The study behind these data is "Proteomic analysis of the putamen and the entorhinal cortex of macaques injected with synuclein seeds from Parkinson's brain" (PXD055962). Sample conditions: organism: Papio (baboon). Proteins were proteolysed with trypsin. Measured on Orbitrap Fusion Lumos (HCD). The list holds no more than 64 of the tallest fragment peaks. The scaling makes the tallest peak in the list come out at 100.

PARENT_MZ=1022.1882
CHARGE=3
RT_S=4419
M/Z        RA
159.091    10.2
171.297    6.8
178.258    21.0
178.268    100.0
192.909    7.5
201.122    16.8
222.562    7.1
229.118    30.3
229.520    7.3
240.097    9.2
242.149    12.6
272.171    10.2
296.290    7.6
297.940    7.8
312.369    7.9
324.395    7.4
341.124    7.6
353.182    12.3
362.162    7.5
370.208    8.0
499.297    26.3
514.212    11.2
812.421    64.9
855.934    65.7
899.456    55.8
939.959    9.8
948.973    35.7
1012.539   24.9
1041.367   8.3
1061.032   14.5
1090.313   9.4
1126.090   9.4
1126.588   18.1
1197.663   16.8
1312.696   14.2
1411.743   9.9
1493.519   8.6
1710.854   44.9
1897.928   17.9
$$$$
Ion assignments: [(855.93, "y15++"), (812.42, "y7+"), (899.46, "y8+"), (1710.85, "y15+"), (948.97, "y16++"), (229.12, "b2+"), (499.30, "y4+"), (1012.54, "y9+"), (1126.59, "y19++ iso1"), (1197.66, "y10+"), (201.12, "a2+"), (1061.03, "y18-NH3++"), (1312.70, "y11+"), (242.15, "internal QL"), (514.21, "internal PSDVD"), (159.09, "Imm-W"), (272.17, "y2+"), (1411.74, "y12+"), (939.96, "y16-H2O++"), (1126.09, "y19++"), (370.21, "internal QQL")]
Top hit: VELSEQQLQLWPSDVDK(+57.02)LSPTDNLPR - low, 40%; anything else - low, 60%
Observed mass: 3063.543 Da